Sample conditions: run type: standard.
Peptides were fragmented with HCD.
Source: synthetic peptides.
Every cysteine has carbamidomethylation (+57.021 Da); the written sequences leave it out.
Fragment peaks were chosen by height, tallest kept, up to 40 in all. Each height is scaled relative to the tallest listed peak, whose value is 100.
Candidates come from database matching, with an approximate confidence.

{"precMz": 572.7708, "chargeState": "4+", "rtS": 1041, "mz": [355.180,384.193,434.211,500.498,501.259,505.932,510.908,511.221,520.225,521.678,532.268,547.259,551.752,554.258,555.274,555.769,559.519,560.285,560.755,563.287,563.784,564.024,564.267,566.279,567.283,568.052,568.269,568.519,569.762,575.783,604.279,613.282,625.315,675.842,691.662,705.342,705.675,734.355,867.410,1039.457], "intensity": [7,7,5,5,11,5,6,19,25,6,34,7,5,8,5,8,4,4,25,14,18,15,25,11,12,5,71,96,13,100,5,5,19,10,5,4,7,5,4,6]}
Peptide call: SSSPHSSPGNTVSPVGPGSQEHR, 90%
Mods: none
Chemical formula: C93H146N32O36
Theoretical neutral mass: 2287.0577 Da
Precursor error: -1.6 ppm
Matched intensity: 73%
Bond coverage: 7 of 22
Peak labels: 355.180 y10+++; 384.193 y11+++; 434.211 y8++; 511.221 b11-H2O++; 520.225 b11++; 532.268 y10++; 560.755 b12-H2O++; 568.269 precursor-H2O++++; 568.519 precursor-NH3++++; 569.762 b12++; 575.783 y11++; 604.279 b13-H2O++; 613.282 b13++; 625.315 y12++; 675.842 y13++; 705.342 y21+++; 705.675 y21+++ isotope; 734.355 y22+++; 867.410 y8; 1039.457 b11